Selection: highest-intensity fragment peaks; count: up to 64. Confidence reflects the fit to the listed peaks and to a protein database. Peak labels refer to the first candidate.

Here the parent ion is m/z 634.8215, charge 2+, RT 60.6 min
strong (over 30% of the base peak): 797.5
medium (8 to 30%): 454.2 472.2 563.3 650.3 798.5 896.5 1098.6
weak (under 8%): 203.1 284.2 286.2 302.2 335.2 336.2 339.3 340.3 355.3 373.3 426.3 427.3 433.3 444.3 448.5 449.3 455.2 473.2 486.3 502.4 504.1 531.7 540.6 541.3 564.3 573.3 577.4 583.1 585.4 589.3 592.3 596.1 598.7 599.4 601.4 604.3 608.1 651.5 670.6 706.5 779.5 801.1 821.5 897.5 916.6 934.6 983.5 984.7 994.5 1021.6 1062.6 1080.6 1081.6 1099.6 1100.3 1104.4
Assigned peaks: 286.2 is b3, 335.2 is y3, 355.3 is b4-H2O, 373.3 is b4, 444.3 is a5, 448.5 is y4, 454.2 is b5-H2O, 455.2 is b5-H2O isotope, 472.2 is b5, 473.2 is b5 isotope, 563.3 is y5, 564.3 is y5 isotope, 599.4 is y11²⁺, 601.4 is b6-H2O, 650.3 is y6, 651.5 is y6 isotope, 706.5 is b7, 797.5 is y7, 798.5 is y7 isotope, 821.5 is b8, 896.5 is y8, 897.5 is y8 isotope, 916.6 is b9-H2O, 934.6 is b9, 983.5 is y9, 984.7 is y9 isotope, 1021.6 is b10, 1080.6 is y10-H2O, 1098.6 is y10, 1099.6 is y10 isotope
Plausible peptides:
1. AVDSVFSDLSTK (confidence 99%)
Mods: none | Elemental formula: C55H89N13O21 | Theoretical neutral mass: 1267.6296 Da | Matched intensity: 82% | Bond coverage: 10 of 11 | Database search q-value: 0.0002 | Source protein: Receptor expression-enhancing protein (REEP6, A0A8V1ABZ7) | Protein positions: 269-280 | Protein's organism: Gallus gallus | Measured neutral mass: 1267.628 Da | Order not shown by the fragments: T11-K12

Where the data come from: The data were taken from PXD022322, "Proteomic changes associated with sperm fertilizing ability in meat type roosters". organism=Gallus gallus. The sample: material: spermatozoa. Protease: trypsin. Instrument | LTQ Orbitrap Velos. Expect fragment mass errors of up to 0.5 m/z.